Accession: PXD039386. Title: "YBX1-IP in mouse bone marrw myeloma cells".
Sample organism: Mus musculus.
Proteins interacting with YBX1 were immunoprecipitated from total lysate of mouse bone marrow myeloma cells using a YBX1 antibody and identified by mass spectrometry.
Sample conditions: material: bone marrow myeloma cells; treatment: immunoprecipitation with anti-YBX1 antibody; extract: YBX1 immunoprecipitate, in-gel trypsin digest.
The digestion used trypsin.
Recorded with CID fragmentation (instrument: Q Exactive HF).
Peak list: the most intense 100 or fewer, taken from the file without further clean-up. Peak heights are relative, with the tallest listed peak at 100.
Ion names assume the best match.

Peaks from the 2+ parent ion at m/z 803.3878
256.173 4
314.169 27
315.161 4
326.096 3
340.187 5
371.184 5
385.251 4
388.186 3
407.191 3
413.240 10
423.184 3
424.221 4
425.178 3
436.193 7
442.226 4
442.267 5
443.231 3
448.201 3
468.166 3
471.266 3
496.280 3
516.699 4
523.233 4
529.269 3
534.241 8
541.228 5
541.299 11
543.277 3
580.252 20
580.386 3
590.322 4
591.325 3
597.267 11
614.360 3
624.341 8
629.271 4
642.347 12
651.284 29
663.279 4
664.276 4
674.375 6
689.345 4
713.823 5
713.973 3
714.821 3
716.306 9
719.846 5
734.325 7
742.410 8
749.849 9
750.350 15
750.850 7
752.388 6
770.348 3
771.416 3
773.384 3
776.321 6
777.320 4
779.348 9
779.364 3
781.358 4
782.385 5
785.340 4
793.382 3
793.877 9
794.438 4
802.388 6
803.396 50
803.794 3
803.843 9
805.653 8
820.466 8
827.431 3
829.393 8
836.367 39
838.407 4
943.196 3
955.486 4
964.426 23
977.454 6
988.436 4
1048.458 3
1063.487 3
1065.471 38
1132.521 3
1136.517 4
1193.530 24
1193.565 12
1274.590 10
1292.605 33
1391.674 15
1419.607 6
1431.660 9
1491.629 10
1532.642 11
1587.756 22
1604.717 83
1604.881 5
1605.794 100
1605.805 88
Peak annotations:
y3: 436.193
y4: 523.233
y5: 580.252
y6: 651.284
y7: 779.348
y8: 836.367
y9: 964.426
y10: 1065.471
y11: 1136.517
y12: 1193.530
y12++: 597.267
y13: 1292.605
y14: 1391.674
b3: 314.169
b4: 413.240
b6: 541.299
b7: 642.347
b9: 827.431
b10: 955.486
b15: 1431.660
y10-NH3: 1048.458
y13-H2O: 1274.590
b7-H2O: 624.341
b8-H2O: 752.388
Possible identities:
#1 VDVVGATQGQAGSC[Propionamide]SR (0.70)
#2 something else (0.30)
Observed mass: 1604.761 Da